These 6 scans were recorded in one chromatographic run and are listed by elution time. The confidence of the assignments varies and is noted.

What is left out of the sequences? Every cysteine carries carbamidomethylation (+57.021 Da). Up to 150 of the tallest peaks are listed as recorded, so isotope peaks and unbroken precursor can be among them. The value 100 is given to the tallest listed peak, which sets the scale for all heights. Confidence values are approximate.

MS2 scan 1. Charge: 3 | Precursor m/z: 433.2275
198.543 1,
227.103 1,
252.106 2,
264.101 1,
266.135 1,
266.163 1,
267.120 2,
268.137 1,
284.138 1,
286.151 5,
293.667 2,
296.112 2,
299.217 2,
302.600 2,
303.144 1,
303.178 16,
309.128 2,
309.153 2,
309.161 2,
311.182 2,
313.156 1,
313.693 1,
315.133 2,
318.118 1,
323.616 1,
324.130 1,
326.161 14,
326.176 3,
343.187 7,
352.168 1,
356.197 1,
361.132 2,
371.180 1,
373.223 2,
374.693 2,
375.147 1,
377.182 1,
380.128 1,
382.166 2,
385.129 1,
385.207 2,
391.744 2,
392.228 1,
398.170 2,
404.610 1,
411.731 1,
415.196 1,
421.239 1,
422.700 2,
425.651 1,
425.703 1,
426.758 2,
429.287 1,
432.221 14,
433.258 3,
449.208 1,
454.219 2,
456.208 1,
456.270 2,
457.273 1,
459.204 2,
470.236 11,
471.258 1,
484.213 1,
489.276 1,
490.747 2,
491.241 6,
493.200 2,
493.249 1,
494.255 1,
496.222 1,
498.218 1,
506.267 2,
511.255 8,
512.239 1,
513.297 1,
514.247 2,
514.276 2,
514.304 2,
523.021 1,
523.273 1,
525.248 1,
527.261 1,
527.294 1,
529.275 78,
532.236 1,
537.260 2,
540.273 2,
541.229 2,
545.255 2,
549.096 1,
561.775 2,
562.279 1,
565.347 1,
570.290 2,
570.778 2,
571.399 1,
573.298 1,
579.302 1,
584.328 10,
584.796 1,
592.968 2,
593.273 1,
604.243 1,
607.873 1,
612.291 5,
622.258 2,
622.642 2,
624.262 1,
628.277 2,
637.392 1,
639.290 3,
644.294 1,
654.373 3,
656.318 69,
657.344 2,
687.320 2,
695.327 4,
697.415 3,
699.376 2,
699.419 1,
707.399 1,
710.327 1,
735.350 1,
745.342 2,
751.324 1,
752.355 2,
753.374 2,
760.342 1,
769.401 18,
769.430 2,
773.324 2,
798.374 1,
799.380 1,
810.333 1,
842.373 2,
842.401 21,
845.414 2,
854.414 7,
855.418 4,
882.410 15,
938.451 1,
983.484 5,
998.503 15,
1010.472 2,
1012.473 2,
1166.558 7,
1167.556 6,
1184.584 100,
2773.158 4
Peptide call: IWRPTDPEQR
Est. probability: 99%
Matched intensity: 45%; Residues whose order the peaks leave open: P7-E8, Q9-R10
Peak assignments: 1184.584 = y9 | 529.275 = y4 | 842.401 = y7 | 769.401 = b6 | 303.178 = y2 | 998.503 = y8 | 470.236 = int RPTD | 343.187 = int WR | 491.241 = y8-NH3²⁺ | 286.151 = y2-NH3 | 654.373 = b5 | 745.342 = y6 | 490.747 = y8-H2O²⁺ | 385.207 = b6²⁺ | 456.270 = b3 | 227.103 = int PE | 644.294 = y5 | 415.196 = y3-NH3

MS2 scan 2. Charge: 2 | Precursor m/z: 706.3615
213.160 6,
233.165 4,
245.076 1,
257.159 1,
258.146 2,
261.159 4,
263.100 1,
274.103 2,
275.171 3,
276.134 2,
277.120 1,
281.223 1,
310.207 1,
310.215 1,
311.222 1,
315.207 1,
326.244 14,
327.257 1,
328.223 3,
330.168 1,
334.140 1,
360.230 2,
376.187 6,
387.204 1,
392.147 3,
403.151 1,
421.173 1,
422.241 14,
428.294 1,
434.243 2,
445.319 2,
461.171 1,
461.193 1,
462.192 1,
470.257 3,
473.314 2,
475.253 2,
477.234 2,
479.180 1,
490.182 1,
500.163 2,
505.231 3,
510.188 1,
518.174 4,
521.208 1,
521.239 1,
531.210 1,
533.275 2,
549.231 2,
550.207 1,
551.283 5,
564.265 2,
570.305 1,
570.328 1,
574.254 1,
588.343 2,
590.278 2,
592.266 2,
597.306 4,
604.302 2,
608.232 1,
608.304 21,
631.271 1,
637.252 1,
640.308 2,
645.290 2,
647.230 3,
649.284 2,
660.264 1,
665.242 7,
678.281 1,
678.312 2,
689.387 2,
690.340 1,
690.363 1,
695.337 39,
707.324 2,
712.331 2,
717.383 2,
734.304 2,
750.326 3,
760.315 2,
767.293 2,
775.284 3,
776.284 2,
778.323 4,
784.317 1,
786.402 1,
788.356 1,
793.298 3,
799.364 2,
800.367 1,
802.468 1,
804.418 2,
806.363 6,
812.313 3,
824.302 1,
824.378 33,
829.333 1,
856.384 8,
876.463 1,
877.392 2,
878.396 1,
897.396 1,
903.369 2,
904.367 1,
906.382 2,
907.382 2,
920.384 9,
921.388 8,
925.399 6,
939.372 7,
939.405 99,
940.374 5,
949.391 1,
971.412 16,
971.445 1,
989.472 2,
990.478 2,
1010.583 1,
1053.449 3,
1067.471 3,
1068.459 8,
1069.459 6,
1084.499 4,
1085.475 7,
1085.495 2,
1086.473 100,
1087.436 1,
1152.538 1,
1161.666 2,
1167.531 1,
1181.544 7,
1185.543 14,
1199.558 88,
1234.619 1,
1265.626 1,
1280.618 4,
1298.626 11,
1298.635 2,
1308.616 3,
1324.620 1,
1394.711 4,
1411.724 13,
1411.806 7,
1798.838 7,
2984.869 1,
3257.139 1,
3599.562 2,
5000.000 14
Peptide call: ILTIDGSDYWTK
Est. probability: 90%
Matched intensity: 9%; Residues whose order the peaks leave open: W10-K12
Peak assignments: 971.412 = y8 | 1185.543 = y10 | 1298.626 = y11 | 856.384 = y7 | 1280.618 = y11-H2O | 1084.499 = y9 | 597.306 = y4 | 328.223 = b3 | 1067.471 = y9-NH3 | 1085.495 = y9 isotope | 712.331 = y5 | 434.243 = y3 | 799.364 = y6 | 310.215 = b3-H2O | 1167.531 = y10-H2O | 800.367 = y6 isotope

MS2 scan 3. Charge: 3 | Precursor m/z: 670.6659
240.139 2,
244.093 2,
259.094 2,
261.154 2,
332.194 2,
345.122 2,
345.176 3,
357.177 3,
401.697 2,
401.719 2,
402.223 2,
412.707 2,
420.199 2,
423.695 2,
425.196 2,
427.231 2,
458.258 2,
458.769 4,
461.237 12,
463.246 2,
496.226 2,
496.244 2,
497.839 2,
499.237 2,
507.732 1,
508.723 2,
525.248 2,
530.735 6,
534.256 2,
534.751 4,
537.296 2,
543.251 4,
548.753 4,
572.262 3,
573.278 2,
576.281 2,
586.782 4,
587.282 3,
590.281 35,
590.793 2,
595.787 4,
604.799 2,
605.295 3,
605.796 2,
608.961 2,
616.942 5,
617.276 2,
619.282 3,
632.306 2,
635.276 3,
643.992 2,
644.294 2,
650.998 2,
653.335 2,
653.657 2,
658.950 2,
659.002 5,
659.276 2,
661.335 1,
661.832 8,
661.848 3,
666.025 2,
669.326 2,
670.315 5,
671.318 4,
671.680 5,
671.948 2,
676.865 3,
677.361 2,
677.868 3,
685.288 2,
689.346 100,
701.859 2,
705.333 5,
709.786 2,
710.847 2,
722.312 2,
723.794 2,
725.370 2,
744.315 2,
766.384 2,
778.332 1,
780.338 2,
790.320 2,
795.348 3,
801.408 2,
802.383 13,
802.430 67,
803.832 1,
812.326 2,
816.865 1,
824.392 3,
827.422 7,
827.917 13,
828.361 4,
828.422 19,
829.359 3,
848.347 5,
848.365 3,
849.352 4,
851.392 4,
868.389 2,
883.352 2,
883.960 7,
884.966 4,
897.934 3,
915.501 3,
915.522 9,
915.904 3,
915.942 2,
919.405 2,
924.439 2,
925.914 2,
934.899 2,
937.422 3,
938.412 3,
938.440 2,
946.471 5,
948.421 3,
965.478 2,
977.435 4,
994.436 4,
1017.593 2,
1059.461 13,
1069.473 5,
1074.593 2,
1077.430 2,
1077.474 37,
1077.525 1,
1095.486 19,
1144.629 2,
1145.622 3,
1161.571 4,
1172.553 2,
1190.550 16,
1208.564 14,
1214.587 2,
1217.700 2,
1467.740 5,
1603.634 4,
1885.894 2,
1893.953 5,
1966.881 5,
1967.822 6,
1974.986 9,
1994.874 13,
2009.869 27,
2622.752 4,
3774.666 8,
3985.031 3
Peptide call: ENIWDHAAGTIIVEEAGGK
Est. probability: 99%
Matched intensity: 54%; Residues whose order the peaks leave open: E1-N2, G17-K19
Peak assignments: 689.346 = y7 | 802.430 = y8 | 1077.474 = b10-H2O | 590.281 = y6 | 1095.486 = b10 | 828.422 = y16²⁺ 2nd isotope | 1190.550 = b11-H2O | 1208.564 = b11 | 827.917 = y16²⁺ isotope | 461.237 = y5 | 915.522 = y9 | 827.422 = y16²⁺ | 883.960 = y17²⁺ | 1467.740 = y15 | 595.787 = b11-H2O²⁺ | 543.251 = b4 | 994.436 = b9 | 676.865 = y14²⁺ | 345.176 = y7²⁺ | 572.262 = y6-H2O | 937.422 = b8 | 357.177 = b3 | 795.348 = b6 | 677.868 = y14²⁺ 2nd isotope | 848.365 = b7-H2O | 401.719 = y8²⁺ | 725.370 = y15-H2O²⁺ | 402.223 = y8²⁺ isotope | 537.296 = y11²⁺ | 525.248 = b4-H2O | 244.093 = b2 | 604.799 = b11²⁺ | 458.258 = y9²⁺ | 261.154 = y3 | 332.194 = y4 | 701.859 = b13-H2O²⁺ | 677.361 = y14²⁺ isotope | 1144.629 = y12 | 919.405 = b8-H2O | 766.384 = b14-H2O²⁺ | 259.094 = int EE | 661.335 = b12²⁺

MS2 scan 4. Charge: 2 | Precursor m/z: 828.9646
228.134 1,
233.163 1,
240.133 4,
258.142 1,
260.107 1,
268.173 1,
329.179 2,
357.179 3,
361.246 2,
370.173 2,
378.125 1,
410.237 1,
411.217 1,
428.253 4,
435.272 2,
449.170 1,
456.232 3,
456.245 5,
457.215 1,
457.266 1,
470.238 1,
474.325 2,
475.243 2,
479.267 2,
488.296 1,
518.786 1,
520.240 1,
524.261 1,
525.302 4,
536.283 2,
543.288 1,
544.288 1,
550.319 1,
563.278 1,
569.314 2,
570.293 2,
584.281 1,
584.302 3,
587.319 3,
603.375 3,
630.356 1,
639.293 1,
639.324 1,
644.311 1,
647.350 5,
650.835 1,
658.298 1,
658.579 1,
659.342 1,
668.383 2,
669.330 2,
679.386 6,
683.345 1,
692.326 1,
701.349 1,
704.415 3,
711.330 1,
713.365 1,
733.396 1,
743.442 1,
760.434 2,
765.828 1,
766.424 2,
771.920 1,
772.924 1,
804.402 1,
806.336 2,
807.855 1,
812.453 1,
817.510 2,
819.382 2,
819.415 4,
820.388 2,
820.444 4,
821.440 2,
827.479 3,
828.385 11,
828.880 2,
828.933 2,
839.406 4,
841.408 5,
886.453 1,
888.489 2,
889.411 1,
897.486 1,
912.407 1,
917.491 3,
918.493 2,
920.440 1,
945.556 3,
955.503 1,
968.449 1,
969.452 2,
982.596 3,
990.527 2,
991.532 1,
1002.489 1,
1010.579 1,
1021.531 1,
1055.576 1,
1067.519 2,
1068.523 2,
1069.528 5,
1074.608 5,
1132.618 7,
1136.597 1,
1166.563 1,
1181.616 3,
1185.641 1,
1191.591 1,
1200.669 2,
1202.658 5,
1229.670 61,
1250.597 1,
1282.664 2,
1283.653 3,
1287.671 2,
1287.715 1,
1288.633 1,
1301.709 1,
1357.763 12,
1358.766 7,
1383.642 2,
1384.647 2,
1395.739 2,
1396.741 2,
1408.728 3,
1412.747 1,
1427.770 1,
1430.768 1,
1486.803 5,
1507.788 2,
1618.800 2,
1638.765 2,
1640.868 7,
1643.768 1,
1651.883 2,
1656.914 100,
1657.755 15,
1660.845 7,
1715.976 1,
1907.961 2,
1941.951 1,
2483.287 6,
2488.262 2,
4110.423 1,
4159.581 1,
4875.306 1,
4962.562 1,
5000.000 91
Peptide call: GIEKPPFQLPDFIR
Est. probability: 99%
Matched intensity: 39%; Residues whose order the peaks leave open: G1-I2, P6-F7, P10-D11, F12-R14
Peak assignments: 1656.914 = prec | 1229.670 = y10 | 1357.763 = y11 | 1358.766 = y11 isotope | 1132.618 = y9 | 679.386 = y11²⁺ | 647.350 = y5 | 1486.803 = y12 | 428.253 = b4 | 525.302 = b5 | 820.444 = prec-NH3²⁺ | 760.434 = y6 | 888.489 = y7 | 435.272 = y3 | 1010.579 = b9 | 411.217 = b4-NH3 | 897.486 = b8 | 733.396 = b13-NH3²⁺ | 410.237 = b4-H2O | 470.238 = int PPFQ

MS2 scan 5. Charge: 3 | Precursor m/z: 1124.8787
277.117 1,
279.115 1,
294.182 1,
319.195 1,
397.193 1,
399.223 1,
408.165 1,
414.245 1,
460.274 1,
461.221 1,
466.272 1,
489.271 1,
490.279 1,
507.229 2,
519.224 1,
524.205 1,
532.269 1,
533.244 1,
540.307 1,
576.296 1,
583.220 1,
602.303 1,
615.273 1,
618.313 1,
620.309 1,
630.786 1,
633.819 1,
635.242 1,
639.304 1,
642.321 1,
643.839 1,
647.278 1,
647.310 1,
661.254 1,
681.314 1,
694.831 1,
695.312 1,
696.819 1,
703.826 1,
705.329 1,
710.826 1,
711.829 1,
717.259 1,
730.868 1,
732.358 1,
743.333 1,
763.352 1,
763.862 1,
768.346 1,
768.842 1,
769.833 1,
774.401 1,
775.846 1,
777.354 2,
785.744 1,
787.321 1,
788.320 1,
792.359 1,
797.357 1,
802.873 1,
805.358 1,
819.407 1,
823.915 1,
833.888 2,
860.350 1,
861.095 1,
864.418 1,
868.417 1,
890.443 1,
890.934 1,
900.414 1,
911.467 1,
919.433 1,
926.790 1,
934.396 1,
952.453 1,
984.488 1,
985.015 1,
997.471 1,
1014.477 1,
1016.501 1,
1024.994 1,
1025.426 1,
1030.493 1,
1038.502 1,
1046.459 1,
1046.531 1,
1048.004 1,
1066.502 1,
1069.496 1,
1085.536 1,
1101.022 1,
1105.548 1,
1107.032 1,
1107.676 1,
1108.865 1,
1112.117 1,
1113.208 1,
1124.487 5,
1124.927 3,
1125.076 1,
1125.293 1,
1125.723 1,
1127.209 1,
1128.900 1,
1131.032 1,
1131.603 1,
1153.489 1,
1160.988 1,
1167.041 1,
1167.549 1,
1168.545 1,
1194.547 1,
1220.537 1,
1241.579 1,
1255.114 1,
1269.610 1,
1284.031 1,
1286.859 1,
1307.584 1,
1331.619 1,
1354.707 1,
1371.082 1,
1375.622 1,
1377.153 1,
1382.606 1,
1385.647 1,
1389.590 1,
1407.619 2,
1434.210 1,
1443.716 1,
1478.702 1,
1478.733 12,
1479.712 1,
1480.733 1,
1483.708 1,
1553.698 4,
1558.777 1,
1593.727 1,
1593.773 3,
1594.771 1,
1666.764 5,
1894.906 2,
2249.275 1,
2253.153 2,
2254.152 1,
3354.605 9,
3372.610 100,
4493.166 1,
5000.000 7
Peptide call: EMFVLGDKNDQEFLLDPTVTNESFHFATK
Est. probability: 60%
Other contenders: another sequence or form (prob. 40%)
Peak assignments: 3372.610 = prec | 1478.733 = y13 | 1666.764 = b14 | 1553.698 = b13 | 1593.773 = y14 | 833.888 = b14²⁺ | 1894.906 = b16 | 777.354 = b13²⁺ | 507.229 = b4 | 768.346 = b13-H2O²⁺ | 489.271 = int FLLD | 1377.153 = y24²⁺ | 730.868 = y13-H2O²⁺ | 890.443 = b15²⁺ | 620.309 = b5 | 490.279 = int FLLD isotope | 1038.502 = b18-NH3²⁺ | 1594.771 = y14 isotope | 466.272 = y4 | 630.786 = b11-NH3²⁺ | 602.303 = b5-H2O | 1385.647 = b24²⁺ | 408.165 = b3 | 319.195 = y3 | 703.826 = b12²⁺ | 768.842 = b13-H2O²⁺ isotope | 399.223 = int PTVT | 1389.590 = b12-NH3 | 819.407 = y7-H2O | 695.312 = b12-NH3²⁺ | 639.304 = b11²⁺ | 792.359 = b7 | 1016.501 = b9-H2O

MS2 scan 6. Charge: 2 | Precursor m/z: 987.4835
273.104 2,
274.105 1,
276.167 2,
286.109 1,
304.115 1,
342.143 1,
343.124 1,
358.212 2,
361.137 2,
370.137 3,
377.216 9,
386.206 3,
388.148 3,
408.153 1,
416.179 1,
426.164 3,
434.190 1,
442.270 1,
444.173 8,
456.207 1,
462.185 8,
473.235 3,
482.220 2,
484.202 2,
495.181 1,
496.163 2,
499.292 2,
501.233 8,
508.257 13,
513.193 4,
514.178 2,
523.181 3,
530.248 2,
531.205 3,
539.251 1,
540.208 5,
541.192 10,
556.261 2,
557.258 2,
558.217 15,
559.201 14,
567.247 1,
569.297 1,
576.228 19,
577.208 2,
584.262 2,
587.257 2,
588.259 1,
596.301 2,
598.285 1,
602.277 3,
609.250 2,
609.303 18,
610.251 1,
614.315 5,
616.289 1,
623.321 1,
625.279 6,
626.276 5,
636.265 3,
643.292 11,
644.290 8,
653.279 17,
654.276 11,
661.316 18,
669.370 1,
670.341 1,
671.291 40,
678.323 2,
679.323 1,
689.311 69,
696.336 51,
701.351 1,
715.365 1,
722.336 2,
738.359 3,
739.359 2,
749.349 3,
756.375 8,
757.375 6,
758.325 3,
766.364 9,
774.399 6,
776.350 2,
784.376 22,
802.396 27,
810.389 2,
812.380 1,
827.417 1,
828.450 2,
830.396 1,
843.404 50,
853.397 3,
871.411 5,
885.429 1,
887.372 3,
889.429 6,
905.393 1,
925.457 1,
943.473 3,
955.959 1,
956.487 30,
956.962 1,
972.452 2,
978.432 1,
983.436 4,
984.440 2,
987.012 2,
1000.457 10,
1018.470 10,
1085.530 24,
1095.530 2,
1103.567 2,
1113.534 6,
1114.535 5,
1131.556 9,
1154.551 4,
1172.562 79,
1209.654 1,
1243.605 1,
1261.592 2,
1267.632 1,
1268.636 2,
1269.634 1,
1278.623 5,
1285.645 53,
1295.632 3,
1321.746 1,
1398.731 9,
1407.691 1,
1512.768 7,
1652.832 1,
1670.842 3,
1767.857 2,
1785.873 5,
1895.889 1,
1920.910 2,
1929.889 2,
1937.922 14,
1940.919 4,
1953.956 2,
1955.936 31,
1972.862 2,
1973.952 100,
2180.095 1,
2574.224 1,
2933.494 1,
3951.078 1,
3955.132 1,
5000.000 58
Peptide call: STDGTNLISELFSTMTTR
Est. probability: 99%
Matched intensity: 63%; Residues whose order the peaks leave open: S1-T2, T17-R18
Peak assignments: 1973.952 = prec | 1172.562 = y10 | 689.311 = b7 | 1285.645 = y11 | 696.336 = y6 | 843.404 = y7 | 956.487 = y8 | 802.396 = b8 | 1085.530 = y9 | 576.228 = b6 | 609.303 = y5 | 661.316 = a7 | 558.217 = b6-H2O | 559.201 = b6-NH3 | 508.257 = y4 | 1000.457 = b10-H2O | 1018.470 = b10 | 377.216 = y3 | 1131.556 = b11 | 1398.731 = y12 | 462.185 = b5 | 444.173 = b5-H2O | 1512.768 = y13 | 774.399 = a8 | 1113.534 = b11-H2O | 889.429 = b9 | 1785.873 = y16 | 871.411 = b9-H2O | 1114.535 = b11-H2O isotope | 1278.623 = b12 | 1154.551 = y10-H2O | 1670.842 = y15 | 386.206 = int GTNL | 388.148 = int DGTN | 276.167 = y2 | 678.323 = y6-H2O | 361.137 = b4 | 1261.592 = b12-NH3 | 1767.857 = y16-H2O | 679.323 = y6-H2O isotope | 434.190 = a5 | 827.417 = y15-NH3²⁺ | 343.124 = b4-H2O | 442.270 = int TNLI | 274.105 = int TDG | 304.115 = b3 | 1652.832 = y15-H2O | 1267.632 = y11-H2O

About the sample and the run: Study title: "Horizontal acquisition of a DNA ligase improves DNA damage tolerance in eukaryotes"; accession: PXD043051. The analysed material came from Adineta vaga. The enzyme used for digestion was trypsin. The data come from timsTOF Pro.